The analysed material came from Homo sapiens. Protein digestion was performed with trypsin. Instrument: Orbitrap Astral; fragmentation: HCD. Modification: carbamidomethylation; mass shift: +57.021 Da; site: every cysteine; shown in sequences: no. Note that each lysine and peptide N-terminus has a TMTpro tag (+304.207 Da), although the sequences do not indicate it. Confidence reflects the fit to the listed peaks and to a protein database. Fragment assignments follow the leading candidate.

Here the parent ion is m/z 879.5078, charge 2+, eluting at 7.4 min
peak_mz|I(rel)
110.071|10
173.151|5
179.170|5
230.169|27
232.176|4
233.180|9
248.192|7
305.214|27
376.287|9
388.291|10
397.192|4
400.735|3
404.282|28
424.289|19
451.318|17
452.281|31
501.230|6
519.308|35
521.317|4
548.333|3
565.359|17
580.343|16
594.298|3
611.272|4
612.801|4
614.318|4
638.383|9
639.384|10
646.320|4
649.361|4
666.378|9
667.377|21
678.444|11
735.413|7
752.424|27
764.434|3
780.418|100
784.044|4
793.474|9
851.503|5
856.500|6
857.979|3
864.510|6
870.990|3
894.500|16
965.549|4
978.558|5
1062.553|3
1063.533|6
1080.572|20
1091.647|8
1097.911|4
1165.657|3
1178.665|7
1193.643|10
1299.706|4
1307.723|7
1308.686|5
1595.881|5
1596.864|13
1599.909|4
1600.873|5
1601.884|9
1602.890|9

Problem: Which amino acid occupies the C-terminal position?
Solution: K = lysine.

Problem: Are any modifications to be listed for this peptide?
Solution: No.

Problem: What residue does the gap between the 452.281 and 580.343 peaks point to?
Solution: They sit 128.062 apart, and that matches glutamine (Q) (residue mass 128.059).

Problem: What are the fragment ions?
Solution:
305.214: intact tag
424.289: a1
451.318: y1
452.281: b1
548.333: y2-NH3
565.359: y2
580.343: b2
639.384: a3
649.361: b3-H2O
667.377: b3
678.444: y3
793.474: y4
864.510: y5
870.990: precursor-NH3 2+
894.500: b5
965.549: b6
978.558: y6
1062.553: b7-H2O
1063.533: b7-NH3
1080.572: b7
1091.647: y7
1165.657: a8
1178.665: y8
1193.643: b8

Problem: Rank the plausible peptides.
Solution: FQSLNADINK, 0.99

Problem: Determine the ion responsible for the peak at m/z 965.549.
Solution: The peak at m/z 965.549 comes from b6, that is, the first 6 residues (FQSLNA), charge 1+.